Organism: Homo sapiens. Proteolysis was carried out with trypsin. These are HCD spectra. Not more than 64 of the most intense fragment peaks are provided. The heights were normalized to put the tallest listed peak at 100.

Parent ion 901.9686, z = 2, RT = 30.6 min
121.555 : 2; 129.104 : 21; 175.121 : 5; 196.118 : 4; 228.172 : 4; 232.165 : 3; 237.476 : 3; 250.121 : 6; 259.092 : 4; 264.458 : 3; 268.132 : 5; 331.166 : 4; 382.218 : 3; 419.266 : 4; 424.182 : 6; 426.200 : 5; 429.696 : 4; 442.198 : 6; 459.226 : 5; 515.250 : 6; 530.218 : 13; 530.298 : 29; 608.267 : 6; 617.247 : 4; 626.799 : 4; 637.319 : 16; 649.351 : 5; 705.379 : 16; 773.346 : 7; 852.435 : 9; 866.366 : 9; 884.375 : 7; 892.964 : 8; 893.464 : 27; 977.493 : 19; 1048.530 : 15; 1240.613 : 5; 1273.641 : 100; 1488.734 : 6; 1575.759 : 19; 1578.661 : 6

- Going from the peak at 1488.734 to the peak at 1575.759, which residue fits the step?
  That is a gap of 87.025, so it matches serine (S) (residue mass 87.032).

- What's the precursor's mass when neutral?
  Take the m/z, subtract 1.00728, multiply what remains by 2, and you get 1801.923 Da.

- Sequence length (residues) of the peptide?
  17 residues.

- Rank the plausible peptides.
  VKSSQPQAGSQGPQTFR
Estimated probability: 99%

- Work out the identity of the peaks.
  y1 175.121
b2 228.172
b5 530.298
y12^2+ 637.319
y6 705.379
y16^2+ 852.435
precursor-18^2+ 892.964
precursor-17^2+ 893.464
y9 977.493
y10 1048.530
y12 1273.641
y14 1488.734
y15 1575.759

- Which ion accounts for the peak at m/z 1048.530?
  m/z 1048.530 is y10: the last 10 residues (AGSQGPQTFR), charge 1+.